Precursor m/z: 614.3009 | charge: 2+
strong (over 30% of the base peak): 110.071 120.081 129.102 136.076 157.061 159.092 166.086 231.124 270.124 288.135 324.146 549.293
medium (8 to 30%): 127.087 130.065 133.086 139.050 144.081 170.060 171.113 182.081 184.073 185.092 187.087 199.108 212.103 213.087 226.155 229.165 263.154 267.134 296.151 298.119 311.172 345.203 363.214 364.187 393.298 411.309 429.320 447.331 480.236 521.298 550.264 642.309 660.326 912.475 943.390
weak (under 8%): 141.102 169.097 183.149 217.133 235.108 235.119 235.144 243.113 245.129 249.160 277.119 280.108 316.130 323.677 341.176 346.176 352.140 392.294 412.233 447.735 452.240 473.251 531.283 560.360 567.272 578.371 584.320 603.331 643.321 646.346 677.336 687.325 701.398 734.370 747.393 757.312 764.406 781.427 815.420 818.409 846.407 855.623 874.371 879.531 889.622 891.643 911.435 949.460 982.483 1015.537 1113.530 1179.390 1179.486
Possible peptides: {"EWPKHWPTF": 0.99}
PTMs: none | Elemental formula: C62H78N14O13 | Theoretical neutral mass: 1226.5873 Da | Precursor mass error: -0.0 ppm | Intensity explained: 35% | Cleavages seen: 7 of 8
Labelled peaks:
y1 +F 166.086
y2 +T 267.134
y3 +P 364.187
y4 +W 550.264
y5 +H 687.325
y6 +K 815.420
y7 +P 912.475
b2 +EW 316.130
y3-H2O 346.176
y7-H2O^2 447.735
b2-H2O 298.119
b5-H2O 660.326
b6-H2O 846.407
a2 288.135
int(PKH) 363.214
int(WPK) 412.233
int(KHW) 452.240
int(WPKH) 549.293
int(PKHWP) 646.346
int(PKHWPT) 747.393
H immonium 110.071
F immonium 120.081
W immonium 159.092

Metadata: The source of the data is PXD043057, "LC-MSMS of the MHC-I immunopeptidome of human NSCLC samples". The sample was obtained from Homo sapiens. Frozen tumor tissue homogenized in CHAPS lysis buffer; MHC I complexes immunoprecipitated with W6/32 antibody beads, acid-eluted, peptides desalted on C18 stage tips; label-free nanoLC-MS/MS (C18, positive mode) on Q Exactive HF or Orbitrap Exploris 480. Sample details: material: lung tumor tissue; clinical group: non-small cell lung carcinoma; extract: MHC class I immunoprecipitation (W6/32), eluted peptides. Protease digestion: not performed.